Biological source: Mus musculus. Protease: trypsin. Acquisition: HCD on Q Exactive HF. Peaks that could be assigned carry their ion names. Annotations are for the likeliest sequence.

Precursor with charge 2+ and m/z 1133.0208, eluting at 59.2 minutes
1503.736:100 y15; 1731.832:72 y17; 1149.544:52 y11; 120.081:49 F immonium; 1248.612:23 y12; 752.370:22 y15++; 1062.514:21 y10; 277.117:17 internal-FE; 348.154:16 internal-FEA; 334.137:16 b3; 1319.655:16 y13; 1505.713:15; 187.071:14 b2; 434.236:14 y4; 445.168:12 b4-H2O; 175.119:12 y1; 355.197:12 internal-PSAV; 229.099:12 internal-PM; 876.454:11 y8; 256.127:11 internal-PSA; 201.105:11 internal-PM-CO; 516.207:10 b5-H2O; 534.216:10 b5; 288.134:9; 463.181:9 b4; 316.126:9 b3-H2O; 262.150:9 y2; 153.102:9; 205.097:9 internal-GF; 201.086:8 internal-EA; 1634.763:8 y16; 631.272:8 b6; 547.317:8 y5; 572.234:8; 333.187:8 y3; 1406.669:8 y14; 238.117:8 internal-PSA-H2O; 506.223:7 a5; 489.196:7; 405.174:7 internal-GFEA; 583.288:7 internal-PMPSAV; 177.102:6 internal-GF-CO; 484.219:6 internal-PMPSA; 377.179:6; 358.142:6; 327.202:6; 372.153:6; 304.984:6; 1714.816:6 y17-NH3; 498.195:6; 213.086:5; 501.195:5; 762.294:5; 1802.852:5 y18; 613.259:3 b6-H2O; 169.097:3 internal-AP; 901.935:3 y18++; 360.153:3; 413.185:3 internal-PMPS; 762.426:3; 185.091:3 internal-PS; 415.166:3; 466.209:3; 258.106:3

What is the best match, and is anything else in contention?
1. EGFEAPMPSAVSGENSQLTASR: almost certain

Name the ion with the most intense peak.
That's y15 at m/z 1503.736, in other words the last 15 residues (PSAVSGENSQLTASR), charge 1+.

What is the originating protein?
Biorientation of chromosomes in cell division protein 1-like 1 (Bod1l, E9Q6J5), residues 2077 to 2098.